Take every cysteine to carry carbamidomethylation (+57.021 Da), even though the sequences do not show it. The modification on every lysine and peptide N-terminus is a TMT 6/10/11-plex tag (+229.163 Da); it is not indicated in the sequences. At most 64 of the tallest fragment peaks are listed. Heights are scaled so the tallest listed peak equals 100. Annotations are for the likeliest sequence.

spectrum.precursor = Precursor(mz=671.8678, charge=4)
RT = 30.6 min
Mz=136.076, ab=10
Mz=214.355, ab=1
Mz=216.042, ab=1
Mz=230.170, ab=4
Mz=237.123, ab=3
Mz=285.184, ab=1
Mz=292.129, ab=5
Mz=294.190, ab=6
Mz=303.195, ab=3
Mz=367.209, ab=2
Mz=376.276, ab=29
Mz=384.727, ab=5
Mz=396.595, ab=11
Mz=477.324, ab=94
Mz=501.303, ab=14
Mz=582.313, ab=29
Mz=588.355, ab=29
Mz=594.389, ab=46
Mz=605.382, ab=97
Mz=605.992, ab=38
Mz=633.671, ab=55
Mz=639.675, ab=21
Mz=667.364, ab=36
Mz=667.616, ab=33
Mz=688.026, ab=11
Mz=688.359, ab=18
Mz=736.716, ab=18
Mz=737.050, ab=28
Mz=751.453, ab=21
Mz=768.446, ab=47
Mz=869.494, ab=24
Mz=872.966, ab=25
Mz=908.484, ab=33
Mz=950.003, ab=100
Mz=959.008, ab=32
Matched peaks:
136.08  immonium Y
216.04  immonium Y(ph)
230.17  intact tag
292.13  int. YQ
294.19  y(3)-H2O^2
303.20  y(3)^2
376.28  y(1)
384.73  y(4)^2
396.60  b(5)^3
477.32  y(2)
501.30  b(9)^3
582.31  b(10)^3
588.36  y(3)-NH3
594.39  b(5)^2
605.38  y(3)
605.99  b(11)^3
639.68  b(12)^3
667.36  precursor-H2O^4
667.62  precursor-NH3^4
736.72  b(14)^3
737.05  b(14)^3 isotope
751.45  b(9)^2
768.45  y(4)
869.49  y(5)
872.97  b(10)^2
908.48  b(11)^2
950.00  b(12)-H2O^2
959.01  b(12)^2
Interpretation: KGKADGGAEY(ph)ATYQTK - confident
Theoretical neutral mass: 2683.4394 Da
Share of listed intensity explained: 90%
Measured neutral mass: 2683.442 Da
Order not shown by the fragments: K1-D5, G6-E9

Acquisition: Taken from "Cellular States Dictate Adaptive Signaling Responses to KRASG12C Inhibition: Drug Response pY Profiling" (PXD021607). This sample is of Homo sapiens origin. Sample conditions: material: KRAS G12C lung cancer cell lines; genotype: KRAS G12C; extract: phosphotyrosine peptide enrichment (anti-pY-1000 and IMAC). Proteolysis: trypsin. Recorded on Q Exactive.